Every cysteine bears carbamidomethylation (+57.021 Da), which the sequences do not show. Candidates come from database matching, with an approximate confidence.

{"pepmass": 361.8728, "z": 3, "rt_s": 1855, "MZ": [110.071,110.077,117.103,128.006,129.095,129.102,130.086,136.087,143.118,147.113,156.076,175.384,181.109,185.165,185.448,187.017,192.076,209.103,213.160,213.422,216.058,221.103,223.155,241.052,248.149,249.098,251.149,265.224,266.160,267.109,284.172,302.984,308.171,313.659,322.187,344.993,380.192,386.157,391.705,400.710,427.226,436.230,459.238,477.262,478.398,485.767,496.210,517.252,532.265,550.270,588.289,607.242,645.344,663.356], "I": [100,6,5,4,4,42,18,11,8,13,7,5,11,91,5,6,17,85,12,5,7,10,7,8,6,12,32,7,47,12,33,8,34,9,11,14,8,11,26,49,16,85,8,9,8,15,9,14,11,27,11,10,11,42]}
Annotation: y1 at 147.11 | y2 at 284.17 | y4 at 550.27 | y5 at 663.36 | y6 2+ at 400.71 | y7 2+ at 436.23 | y8 2+ at 485.77 | b2 at 213.16 | y1-H2O at 129.10 | y1-NH3 at 130.09 | y2-H2O at 266.16 | y4-H2O at 532.27 | y5-H2O at 645.34 | y6-H2O 2+ at 391.71 | y7-H2O 2+ at 427.23 | a2 at 185.17 | internal-AH-CO at 181.11 | internal-AH at 209.10 | internal-HL-CO at 223.16 | internal-HE-H2O at 249.10 | internal-HL at 251.15 | internal-HE at 267.11 | internal-VAH at 308.17 | internal-AHL at 322.19 | internal-LHE at 380.19 | internal-HLHE at 517.25 | H immonium at 110.07
Assignment: LVAHLHEHK
Match confidence: 0.99
Formula: C49H78N16O12; Error: -1.8 ppm; Matched intensity: 80%; Bond coverage: 7 of 8; Source protein: Phosphoinositide 3-kinase regulatory subunit 4 (PIK3R4, Q99570); Taxon: Homo sapiens; Order not shown by the fragments: H6-E7

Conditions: Source organism: Homo sapiens. Note that fragmentation was by HCD.